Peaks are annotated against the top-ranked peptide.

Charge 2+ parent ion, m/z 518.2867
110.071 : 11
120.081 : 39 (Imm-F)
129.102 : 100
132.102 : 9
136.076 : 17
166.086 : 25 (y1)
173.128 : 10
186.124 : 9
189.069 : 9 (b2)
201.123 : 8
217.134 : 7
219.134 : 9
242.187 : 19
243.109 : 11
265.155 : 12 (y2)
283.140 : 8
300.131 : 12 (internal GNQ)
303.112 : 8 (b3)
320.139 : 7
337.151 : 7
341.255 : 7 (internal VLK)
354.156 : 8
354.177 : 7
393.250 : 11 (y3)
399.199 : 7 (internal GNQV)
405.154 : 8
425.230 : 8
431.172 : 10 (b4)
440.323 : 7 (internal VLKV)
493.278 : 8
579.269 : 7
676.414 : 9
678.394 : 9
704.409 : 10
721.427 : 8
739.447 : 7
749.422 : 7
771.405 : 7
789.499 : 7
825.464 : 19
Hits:
1. MGNQVLKVF, secure
PTMs: none; Molecular formula: C47H78N12O12S; Monoisotopic mass: 1034.5583 Da; Precursor error: +0.5 ppm; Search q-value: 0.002; Organism: Homo sapiens; Order not fixed by the main ion series: M1-G2, V5-L6

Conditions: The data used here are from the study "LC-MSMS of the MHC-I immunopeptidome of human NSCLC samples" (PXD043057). The sample is from Homo sapiens. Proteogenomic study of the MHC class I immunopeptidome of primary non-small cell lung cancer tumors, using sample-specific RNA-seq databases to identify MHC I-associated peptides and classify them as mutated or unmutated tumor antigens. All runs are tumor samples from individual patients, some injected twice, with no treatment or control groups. The peptides went into the measurement without being digested by a protease. Data acquired on orbitrap.